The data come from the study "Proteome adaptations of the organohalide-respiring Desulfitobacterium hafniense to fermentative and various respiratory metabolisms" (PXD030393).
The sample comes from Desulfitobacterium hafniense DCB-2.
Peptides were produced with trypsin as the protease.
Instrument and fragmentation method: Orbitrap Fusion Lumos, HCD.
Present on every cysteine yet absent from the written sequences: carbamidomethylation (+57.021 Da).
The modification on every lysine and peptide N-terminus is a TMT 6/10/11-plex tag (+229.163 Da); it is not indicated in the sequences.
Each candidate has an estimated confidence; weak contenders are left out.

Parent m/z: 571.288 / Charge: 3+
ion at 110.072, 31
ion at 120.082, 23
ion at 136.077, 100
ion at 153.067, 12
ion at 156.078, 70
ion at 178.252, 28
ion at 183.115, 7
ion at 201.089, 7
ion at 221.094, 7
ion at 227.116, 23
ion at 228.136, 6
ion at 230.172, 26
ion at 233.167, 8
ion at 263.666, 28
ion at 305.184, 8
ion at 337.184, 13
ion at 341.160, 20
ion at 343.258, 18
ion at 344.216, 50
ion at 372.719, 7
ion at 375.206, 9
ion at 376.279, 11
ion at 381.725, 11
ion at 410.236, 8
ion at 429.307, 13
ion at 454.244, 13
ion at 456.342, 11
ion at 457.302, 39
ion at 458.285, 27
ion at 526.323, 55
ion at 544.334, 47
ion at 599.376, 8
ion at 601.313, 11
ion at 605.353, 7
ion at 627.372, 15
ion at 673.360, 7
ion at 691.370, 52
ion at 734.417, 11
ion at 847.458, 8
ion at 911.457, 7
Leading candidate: NLSM(ox)YGAEFLNAH 99%
Calculated mass: 1710.8238 Da; Matched intensity: 74%; Bonds covered: 10 of 12; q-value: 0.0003; Source protein: Transcriptional regulator, TetR family (Dhaf_4522, B8FWM5); Species: Desulfitobacterium hafniense; Termini: one end was not made by the enzyme; Order not fixed by the main ion series: Y5-G6, A7-E8
What each peak is: Imm-H 110.072, Imm-F 120.082, Imm-Y 136.077, y1 156.078, int AE 201.089, int YG 221.094, y2 227.116, int LN 228.136, tag ion 230.172, y3 341.160, b1 344.216, int FLN 375.206, a2 429.307, y4 454.244, b2 457.302, b3-H2O 526.323, b3 544.334, y5 601.313, b4-CH4SO 627.372, b4-H2O 673.360, b4 691.370, b6-CH4SO 847.458, b6 911.457